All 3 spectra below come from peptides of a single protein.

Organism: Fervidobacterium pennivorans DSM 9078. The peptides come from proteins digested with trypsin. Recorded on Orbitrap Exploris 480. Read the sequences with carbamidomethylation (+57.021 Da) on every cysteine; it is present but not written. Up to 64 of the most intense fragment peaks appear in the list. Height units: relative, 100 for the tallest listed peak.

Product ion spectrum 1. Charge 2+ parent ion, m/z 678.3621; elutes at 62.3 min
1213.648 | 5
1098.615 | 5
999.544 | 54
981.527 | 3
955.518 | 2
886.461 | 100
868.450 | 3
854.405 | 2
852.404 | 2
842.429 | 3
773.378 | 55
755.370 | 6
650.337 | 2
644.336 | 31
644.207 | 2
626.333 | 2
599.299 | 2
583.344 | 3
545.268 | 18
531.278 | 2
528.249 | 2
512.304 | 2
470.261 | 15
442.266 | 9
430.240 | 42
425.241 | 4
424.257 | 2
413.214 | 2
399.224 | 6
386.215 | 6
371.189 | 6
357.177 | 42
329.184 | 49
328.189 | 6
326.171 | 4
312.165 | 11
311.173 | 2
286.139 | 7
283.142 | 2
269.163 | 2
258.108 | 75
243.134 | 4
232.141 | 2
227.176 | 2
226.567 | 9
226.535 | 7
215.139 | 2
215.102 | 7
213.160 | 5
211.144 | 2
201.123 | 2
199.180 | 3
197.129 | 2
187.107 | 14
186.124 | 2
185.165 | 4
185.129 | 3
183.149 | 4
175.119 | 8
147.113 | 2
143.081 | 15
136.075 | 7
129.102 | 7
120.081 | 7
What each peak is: 175.119: y1 +R, 232.141: y2 +G, 430.240: y4 +TP, 545.268: y5 +D, 644.336: y6 +V, 773.378: y7 +E, 886.461: y8 +L, 999.544: y9 +I, 1098.615: y10 +V, 1213.648: y11 +D, 143.081: b2 +AA, 258.108: b3 +D, 357.177: b4 +V, 470.261: b5 +I, 583.344: b6 +L, 312.165: y3-NH3, 413.214: y4-NH3, 755.370: y7-H2O, 868.450: y8-H2O, 981.527: y9-H2O, 329.184: a4, 442.266: a5, 185.165: int. VI-CO, 187.107: int. DV-CO, 199.180: int. IL-CO, 213.160: int. VI, 215.102: int. DV, 215.139: int. LE-CO, 227.176: int. IL, 243.134: int. LE, 286.139: int. ADV, 328.189: int. DVI, 399.224: int. ADVI
Top hit: AADVILEVDTPGR
How sure: high, 99%

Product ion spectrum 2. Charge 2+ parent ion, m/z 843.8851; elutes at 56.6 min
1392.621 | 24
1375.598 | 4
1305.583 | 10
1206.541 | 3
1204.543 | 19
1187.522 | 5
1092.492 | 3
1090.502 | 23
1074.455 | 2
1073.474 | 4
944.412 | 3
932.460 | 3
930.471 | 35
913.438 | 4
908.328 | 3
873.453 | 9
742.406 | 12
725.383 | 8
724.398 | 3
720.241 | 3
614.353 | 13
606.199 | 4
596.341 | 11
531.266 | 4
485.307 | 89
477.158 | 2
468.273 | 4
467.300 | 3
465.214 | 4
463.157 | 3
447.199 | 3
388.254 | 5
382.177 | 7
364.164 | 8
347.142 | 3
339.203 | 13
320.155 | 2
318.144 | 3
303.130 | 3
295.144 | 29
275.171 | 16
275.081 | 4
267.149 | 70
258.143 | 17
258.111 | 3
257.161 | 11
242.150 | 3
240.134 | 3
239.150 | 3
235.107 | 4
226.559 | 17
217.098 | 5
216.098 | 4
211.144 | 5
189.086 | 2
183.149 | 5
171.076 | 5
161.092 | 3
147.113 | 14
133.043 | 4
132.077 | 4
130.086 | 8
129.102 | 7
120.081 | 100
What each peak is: 147.113: y1 +K, 275.171: y2 +Q, 388.254: y3 +L, 485.307: y4 +P, 614.353: y5 +E, 742.406: y6 +Q, 873.453: y7 +M, 930.471: y8 +G, 1090.502: y9 +C, 1204.543: y10 +N, 1305.583: y11 +T, 1392.621: y12 +S, 295.144: b2 +FF, 382.177: b3 +S, 129.102: y1-H2O, 130.086: y1-NH3, 257.161: y2-H2O, 258.143: y2-NH3, 467.300: y4-H2O, 596.341: y5-H2O, 724.398: y6-H2O, 725.383: y6-NH3, 913.438: y8-NH3, 1073.474: y9-NH3, 1187.522: y10-NH3, 1375.598: y12-NH3, 364.164: b3-H2O, 465.214: b4-H2O, 267.149: a2, 161.092: int. ST-CO, 171.076: int. ST-H2O, 183.149: int. PL-CO, 189.086: int. ST, 211.144: int. PL, 216.098: int. TN, 217.098: int. FS-H2O, 235.107: int. FS, 242.150: int. LQ, 258.111: int. QE, 275.081: int. NC, 303.130: int. STN, 339.203: int. PLQ, 463.157: int. STNC, 477.158: int. CGMQ, 120.081: imm F, 133.043: imm C(cam)
Top hit: FFSTNCGMQEPLQK
How sure: high, 99%

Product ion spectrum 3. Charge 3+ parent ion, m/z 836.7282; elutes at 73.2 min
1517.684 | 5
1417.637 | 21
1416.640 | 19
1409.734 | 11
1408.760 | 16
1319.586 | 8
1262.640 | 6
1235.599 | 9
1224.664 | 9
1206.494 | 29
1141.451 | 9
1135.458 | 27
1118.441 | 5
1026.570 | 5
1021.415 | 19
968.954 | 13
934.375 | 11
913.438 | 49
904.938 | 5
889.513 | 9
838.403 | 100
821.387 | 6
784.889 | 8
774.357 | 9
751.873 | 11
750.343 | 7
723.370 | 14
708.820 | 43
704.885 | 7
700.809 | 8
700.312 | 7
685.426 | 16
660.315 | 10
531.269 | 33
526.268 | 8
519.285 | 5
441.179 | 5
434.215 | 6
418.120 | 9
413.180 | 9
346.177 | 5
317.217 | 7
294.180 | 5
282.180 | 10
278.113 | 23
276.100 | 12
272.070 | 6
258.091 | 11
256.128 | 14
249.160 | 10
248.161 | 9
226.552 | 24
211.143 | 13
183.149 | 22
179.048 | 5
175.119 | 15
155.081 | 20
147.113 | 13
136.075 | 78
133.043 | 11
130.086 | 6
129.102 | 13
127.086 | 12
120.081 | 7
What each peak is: 147.113: y1 +K, 317.217: y3 +GI, 685.426: y7, 889.513: y9 +GF, 1026.570: y10 +H, 1224.664: y12 +PT, 1408.760: y14 +PS, 704.885: y14++, 784.889: y15++ +C, 913.438: y17++ +PC, 278.113: b3 +GGY, 441.179: b4 +Y, 129.102: y1-H2O, 130.086: y1-NH3, 904.938: y17-NH3++, 968.954: y18-H2O++, 413.180: a4, 256.128: int. PGT, 418.120: int. PCC, 120.081: imm F, 133.043: imm C(cam), 136.075: imm Y
Top hit: GGYYLEPCCPSPTHGFPGTLGIK
How sure: high, 99%

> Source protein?
DUF3798 domain-containing protein (Ferpe_1690, H9UE05).

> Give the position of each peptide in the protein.
AADVILEVDTPGR (125-137), FFSTNCGMQEPLQK (223-236), GGYYLEPCCPSPTHGFPGTLGIK (242-264).

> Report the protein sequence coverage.
13% of the sequence (50 out of 371 residues).